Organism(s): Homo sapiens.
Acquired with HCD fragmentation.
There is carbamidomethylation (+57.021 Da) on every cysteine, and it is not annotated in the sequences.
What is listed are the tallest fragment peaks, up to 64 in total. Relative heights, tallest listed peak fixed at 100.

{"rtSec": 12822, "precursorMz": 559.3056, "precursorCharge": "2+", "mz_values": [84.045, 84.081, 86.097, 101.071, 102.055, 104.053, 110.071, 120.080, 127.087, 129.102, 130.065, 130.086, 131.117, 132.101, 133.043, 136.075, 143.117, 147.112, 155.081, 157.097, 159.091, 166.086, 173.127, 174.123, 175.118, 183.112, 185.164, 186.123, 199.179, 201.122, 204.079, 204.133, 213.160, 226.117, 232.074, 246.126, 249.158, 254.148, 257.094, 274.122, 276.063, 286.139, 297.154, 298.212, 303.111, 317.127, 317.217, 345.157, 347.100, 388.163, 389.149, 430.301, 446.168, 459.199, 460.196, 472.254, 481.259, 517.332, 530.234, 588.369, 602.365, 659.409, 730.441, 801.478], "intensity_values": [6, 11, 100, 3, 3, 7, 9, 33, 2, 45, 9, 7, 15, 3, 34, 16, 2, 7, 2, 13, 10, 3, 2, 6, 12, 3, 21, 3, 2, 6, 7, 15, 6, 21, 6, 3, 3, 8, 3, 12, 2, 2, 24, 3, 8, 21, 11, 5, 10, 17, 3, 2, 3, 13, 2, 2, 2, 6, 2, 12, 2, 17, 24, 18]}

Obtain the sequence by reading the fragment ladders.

Precursor m/z = 559.3056, charge = 2+, neutral mass = 1116.597 Da.

y-ion series, C-terminus onward, starting at 19.018 (water plus a proton):
y1 147.112: +128.094 = K
y2 204.133: +57.021 = G
y3 317.217: +113.084 = L/I
y4 430.301: +113.084 = L/I
y5 517.332: +87.031 = S
y6 588.369: +71.037 = A
y7 659.409: +71.040 = A
y8 730.441: +71.032 = A
y9 801.478: +71.037 = A
Spacing between the final y ion and MH+: 316.13 = a gap, perhaps C(+57.02) + R

b series, read from the N-terminus, beginning at a proton (1.007):
b 157.097: +156.090 = a gap, perhaps R, or G + V
b 317.127: +160.030 = C(+57.02)
b 388.163: +71.036 = A
b 459.199: +71.036 = A
b 530.234: +71.035 = A

Partial sequence: [gap 156.090]CAAAASLLGK. Mass does not tell L from I, so L stands for either.

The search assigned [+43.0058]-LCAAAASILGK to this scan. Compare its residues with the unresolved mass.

156.090: [+43.0058]-L, 156.090 by calculation
Peptide mass: 1116.596 Da (calculated).

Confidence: secure
Fragment ions:
immonium L/I: 86.097
a1: 129.102
immonium C(cam): 133.043
y8: 730.441
b2: 317.127
y9: 801.478
y7: 659.409
b3: 388.163
y2: 204.133
b4: 459.199
b1: 157.097
y6: 588.369
y3: 317.217
immonium K-NH3: 84.081
int CAA: 303.111
y1-NH3: 130.086
y1: 147.112
int CA-CO: 204.079
int SI: 201.122
int CA: 232.074
y5: 517.332
y2-H2O: 186.123
int SI-H2O: 183.112
y4: 430.301
b5: 530.234
y10-H2O++: 472.254
y10++: 481.259
int SI-CO: 173.127